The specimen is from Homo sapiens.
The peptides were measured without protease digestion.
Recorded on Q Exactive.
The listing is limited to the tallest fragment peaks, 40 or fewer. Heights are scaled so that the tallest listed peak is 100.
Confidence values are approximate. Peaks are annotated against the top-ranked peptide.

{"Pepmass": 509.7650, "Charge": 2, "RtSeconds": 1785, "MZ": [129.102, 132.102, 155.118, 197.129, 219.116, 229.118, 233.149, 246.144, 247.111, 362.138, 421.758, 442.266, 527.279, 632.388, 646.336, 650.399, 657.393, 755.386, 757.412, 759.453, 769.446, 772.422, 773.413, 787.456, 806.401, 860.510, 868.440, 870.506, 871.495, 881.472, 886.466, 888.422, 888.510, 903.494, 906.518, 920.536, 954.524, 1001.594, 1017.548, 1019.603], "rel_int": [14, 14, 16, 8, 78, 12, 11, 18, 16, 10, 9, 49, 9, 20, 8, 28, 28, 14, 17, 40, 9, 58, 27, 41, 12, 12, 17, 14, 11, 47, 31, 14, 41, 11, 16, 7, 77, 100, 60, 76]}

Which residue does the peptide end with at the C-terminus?
L/I = leucine or isoleucine.

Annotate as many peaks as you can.
mz,ion
132.10,y1
246.14,y2
442.27,y4
657.39,y6
772.42,y7
871.50,y8
247.11,b2
362.14,b3
229.12,y2-NH3
219.12,a2

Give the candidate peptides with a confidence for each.
M(ox)VDSKPVNL
P(correct): 99%
Further peaks fit a co-eluting peptide: VPRVPTHTL, 2+, precursor 510.30. Ions: b2 197.13, y2 233.15, b6 650.40, b7 787.46, b8 888.51, y8 920.54